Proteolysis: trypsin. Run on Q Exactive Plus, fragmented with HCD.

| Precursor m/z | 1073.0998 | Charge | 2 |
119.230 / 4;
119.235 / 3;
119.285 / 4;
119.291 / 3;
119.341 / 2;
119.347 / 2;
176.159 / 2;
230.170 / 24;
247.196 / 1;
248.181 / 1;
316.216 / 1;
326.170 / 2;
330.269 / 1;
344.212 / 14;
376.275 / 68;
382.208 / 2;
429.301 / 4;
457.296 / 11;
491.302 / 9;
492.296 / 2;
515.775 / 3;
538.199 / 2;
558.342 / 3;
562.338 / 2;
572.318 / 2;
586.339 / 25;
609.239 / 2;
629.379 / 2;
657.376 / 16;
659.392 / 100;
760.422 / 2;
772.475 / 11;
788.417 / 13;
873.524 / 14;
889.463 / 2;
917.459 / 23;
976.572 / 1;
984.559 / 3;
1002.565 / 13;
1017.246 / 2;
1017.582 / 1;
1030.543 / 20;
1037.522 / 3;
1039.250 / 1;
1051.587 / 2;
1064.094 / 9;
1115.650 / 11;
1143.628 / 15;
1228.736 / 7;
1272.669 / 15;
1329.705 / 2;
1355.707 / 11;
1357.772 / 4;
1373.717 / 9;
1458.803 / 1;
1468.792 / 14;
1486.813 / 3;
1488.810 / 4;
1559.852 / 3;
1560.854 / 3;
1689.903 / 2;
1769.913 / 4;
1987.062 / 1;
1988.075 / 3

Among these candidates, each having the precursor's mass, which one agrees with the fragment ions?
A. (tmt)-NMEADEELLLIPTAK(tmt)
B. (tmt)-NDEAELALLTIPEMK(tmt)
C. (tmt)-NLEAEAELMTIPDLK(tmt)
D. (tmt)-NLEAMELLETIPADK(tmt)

Answer D: (tmt)-NLEAMELLETIPADK(tmt). In terms of matched b and y ions, the counts are 3 for A, 3 for B, 8 for C and 24 for D.

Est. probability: 0.99
Matched peaks: 376.28 -> y1 +K(tmt), 491.30 -> y2 +D, 562.34 -> y3 +A, 659.39 -> y4 +P, 772.48 -> y5 +I, 873.52 -> y6 +T, 1002.57 -> y7 +E, 1115.65 -> y8 +L, 1228.74 -> y9 +L, 1357.77 -> y10 +E, 1488.81 -> y11 +M, 1559.85 -> y12 +A, 344.21 -> b1 +(tmt)-N, 457.30 -> b2 +L, 586.34 -> b3 +E, 657.38 -> b4 +A, 788.42 -> b5 +M, 917.46 -> b6 +E, 1030.54 -> b7 +L, 1143.63 -> b8 +L, 1272.67 -> b9 +E, 1373.72 -> b10 +T, 1486.81 -> b11 +I, 1769.91 -> b14 +PAD, 984.56 -> y7-H2O, 1355.71 -> b10-H2O, 1468.79 -> b11-H2O, 316.22 -> a1, 429.30 -> a2, 558.34 -> a3, 629.38 -> a4, 760.42 -> a5, 889.46 -> a6, 1458.80 -> a11, 1064.09 -> parent-H2O 2+, 230.17 -> intact tag, 1560.85 -> y12 iso1